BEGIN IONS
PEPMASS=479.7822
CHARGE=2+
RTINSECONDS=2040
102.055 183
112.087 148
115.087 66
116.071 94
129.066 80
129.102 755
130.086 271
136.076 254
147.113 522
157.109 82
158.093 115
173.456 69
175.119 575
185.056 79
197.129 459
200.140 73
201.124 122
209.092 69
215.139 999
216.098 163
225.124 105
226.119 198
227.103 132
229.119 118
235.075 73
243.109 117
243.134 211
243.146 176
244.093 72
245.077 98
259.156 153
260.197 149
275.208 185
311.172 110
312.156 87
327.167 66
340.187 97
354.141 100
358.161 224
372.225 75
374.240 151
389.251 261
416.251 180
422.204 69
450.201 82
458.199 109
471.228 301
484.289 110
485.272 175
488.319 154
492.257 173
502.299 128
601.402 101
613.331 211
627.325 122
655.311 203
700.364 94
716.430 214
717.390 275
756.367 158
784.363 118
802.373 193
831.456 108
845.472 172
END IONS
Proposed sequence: IEDIVNKK
Confidence: confident, 99%
Modifications: none; Theoretical neutral mass: 957.5495 Da; Precursor error: +0.4 ppm; Bonds covered: 7 of 7; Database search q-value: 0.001; Protein match: Alanine--tRNA ligase (alaS, Q8RFJ8); Residues: 604-611; Species: Fusobacterium nucleatum; Observed mass: 957.550 Da
Fragment assignments:
147.113	y1
275.208	y2
389.251	y3
488.319	y4
601.402	y5
716.430	y6
845.472	y7
243.134	b2
358.161	b3
129.102	y1-H2O
130.086	y1-NH3
372.225	y3-NH3
225.124	b2-H2O
215.139	a2
102.055	immonium E

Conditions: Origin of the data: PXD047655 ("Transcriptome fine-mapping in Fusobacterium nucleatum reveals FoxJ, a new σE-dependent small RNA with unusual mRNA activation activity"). This one is from Fusobacterium nucleatum subsp. nucleatum ATCC 23726. Sample details: strain: ATCC 23726; material: cells; genome: NZ_CP028109.1. Digestion of the proteins employed trypsin. These are HCD spectra acquired on Orbitrap Fusion.